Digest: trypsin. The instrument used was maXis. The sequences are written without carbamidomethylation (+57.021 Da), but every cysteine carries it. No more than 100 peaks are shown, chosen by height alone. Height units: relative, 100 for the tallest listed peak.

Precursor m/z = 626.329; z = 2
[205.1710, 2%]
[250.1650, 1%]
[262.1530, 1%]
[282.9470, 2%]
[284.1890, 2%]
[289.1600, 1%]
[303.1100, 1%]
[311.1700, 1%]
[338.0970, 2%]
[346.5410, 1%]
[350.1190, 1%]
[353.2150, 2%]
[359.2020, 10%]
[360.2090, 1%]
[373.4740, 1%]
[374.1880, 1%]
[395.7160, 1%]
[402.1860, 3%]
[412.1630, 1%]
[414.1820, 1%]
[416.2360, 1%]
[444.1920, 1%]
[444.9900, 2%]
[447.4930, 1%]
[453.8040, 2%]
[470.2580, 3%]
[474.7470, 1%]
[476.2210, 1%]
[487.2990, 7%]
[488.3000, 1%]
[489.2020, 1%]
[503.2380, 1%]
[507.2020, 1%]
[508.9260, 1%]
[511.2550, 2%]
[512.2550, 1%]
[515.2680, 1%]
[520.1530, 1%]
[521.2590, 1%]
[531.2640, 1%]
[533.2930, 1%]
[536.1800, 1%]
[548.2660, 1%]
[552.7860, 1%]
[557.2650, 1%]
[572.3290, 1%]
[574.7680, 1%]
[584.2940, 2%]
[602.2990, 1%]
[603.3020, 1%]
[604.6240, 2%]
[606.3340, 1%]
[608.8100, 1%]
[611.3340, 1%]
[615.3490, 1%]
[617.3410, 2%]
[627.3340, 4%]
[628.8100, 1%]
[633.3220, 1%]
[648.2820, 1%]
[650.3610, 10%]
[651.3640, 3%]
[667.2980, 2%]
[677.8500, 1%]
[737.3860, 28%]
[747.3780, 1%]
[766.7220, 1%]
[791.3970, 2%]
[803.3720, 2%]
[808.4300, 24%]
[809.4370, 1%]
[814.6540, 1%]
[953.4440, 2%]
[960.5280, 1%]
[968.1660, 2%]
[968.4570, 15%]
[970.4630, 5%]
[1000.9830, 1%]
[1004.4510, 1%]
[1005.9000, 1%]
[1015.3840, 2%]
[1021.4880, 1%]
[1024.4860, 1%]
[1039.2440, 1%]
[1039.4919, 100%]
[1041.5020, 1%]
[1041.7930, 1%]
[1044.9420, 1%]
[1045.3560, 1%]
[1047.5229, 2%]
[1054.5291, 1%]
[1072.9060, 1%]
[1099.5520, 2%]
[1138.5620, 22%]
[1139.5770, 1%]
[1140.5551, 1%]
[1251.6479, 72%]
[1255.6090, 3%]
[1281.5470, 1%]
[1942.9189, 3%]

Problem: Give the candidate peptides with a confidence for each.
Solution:
#1 IVACASYKPSR - secure

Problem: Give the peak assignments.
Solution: [(1039.4919, "y9+"), (1251.6479, "p+"), (737.3860, "y6+"), (808.4300, "y7+"), (1138.5620, "y10+"), (968.4570, "y8+"), (650.3610, "y5+"), (359.2020, "y3+"), (487.2990, "y4+"), (651.3640, "y5+ iso1"), (511.2550, "y9-H2O++"), (584.2940, "b6-H2O+"), (791.3970, "y7-NH3+"), (633.3220, "y5-NH3+"), (395.7160, "y7-H2O++"), (515.2680, "b5+"), (488.3000, "y4+ iso1"), (602.2990, "b6+"), (809.4370, "y7+ iso1"), (360.2090, "y3+ iso1"), (476.2210, "y8-NH3++"), (1021.4880, "y9-H2O+"), (303.1100, "internal-ACA"), (603.3020, "b6+ iso1"), (262.1530, "y2+")]